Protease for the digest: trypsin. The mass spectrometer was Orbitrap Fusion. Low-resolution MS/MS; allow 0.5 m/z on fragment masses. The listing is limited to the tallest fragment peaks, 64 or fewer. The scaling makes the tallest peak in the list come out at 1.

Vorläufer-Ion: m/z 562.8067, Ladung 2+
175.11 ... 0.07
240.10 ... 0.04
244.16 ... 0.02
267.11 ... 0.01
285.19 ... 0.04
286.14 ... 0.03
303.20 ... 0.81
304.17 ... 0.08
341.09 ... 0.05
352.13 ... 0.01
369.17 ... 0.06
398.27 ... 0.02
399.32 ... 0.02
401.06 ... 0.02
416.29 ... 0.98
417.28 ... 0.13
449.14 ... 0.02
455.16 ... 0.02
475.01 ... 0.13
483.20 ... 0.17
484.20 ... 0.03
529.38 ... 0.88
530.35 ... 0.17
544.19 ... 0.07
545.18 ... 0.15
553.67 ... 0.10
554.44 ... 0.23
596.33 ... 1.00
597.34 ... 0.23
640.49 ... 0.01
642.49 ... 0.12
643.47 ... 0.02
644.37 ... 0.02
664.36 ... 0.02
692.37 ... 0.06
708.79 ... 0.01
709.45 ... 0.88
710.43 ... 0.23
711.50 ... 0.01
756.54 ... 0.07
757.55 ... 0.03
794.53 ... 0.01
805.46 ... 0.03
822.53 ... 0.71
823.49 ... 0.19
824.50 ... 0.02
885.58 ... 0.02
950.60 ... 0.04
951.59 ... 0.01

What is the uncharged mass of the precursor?
From (m/z − 1.00728) × 2 we get 1123.599 Da.

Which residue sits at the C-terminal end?
Arginine, i.e. R.

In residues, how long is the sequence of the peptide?
A total of 9 residues.

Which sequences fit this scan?
[Gln->pyro-Glu]-QQENLLIQR
Chance of being right: 99%

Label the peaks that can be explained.
175.11 = y1 | 240.10 = b2 | 285.19 = y2-H2O | 303.20 = y2 | 341.09 = a3 | 352.13 = b3-NH3 | 369.17 = b3 | 398.27 = y3-H2O | 399.32 = y3-NH3 | 416.29 = y3 | 417.28 = y3 M+1 | 483.20 = b4 | 484.20 = b4 M+1 | 529.38 = y4 | 530.35 = y4 M+1 | 553.67 = parent-H2O^2 | 596.33 = b5 | 597.34 = b5 M+1 | 642.49 = y5 | 643.47 = y5 M+1 | 692.37 = b6-NH3 | 709.45 = b6 | 710.43 = b6 M+1 | 756.54 = y6 | 757.55 = y6 M+1 | 805.46 = b7-NH3 | 822.53 = b7 | 823.49 = b7 M+1 | 885.58 = y7 | 950.60 = b8 | 951.59 = b8 M+1

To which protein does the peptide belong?
SWI/SNF complex subunit SWI3 (SWI3, P32591), residues 718 to 726.

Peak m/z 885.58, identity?
Ion y7 is the peak at m/z 885.58: the last 7 residues (ENLLIQR), charge 1+.